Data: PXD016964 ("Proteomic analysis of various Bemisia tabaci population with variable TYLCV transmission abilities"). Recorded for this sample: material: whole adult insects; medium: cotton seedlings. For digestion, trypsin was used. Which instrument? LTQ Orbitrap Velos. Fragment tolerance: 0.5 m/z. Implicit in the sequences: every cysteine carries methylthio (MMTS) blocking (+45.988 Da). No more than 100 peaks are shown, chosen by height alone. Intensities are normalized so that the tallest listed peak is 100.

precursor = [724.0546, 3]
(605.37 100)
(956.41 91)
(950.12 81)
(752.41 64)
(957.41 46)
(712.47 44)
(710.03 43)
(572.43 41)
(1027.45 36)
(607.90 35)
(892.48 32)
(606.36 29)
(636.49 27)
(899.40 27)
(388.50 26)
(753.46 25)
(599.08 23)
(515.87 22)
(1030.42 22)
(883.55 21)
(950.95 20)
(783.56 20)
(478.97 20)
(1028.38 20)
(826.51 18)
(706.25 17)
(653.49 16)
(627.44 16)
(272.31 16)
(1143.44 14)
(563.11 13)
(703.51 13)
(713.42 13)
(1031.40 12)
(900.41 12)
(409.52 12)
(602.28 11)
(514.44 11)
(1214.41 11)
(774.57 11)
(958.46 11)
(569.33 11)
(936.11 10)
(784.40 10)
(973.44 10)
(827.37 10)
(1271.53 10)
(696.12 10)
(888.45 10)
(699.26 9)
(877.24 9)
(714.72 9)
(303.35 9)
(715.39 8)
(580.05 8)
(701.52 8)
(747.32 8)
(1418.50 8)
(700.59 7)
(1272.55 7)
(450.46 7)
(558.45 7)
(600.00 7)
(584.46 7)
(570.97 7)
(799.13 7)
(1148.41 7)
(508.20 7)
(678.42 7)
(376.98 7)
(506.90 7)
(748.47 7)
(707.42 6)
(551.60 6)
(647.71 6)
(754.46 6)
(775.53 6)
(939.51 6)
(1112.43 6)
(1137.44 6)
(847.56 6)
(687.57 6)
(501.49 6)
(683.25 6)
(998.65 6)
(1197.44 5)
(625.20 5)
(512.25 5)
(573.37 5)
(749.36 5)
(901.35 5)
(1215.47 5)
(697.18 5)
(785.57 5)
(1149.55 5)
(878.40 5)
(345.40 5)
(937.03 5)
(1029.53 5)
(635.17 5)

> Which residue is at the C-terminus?
Arginine, symbol R.

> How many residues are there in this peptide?
Number of residues: 20.

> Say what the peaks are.
y_5++ 303.35, y_4 508.20, y_9++ 514.44, b_10++ 515.87, b_11++ 572.43, y_5 605.37, y_5 isotope 606.36, b_12++ 607.90, b_13-H2O++ 627.44, b_13++ 636.49, b_14++ 710.03, y_6 752.41, y_6 isotope 753.46, b_15-H2O++ 774.57, b_15++ 783.56, b_8 826.51, b_8 isotope 827.37, y_7 899.40, y_7 isotope 900.41, b_18++ 950.12, y_8 956.41, y_8 isotope 957.41, b_9 973.44, b_19++ 998.65, y_9 1027.45, y_9 isotope 1028.38, b_10 1030.42, b_10 isotope 1031.40, b_11 1143.44, b_13 1271.53, b_13 isotope 1272.55

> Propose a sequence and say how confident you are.
- TSRPAAELFGLAGFFPVHPR: almost certain, 99%

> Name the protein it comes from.
Small ribosomal subunit protein bS16m (BEMITA_LOCUS11139, A0A9P0AIN7), residues 90 to 109.

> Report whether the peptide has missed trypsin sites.
Count: 0.

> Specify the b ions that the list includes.
b8, b9, b10, b11, b12, b13, b14, b15, b18 and b19.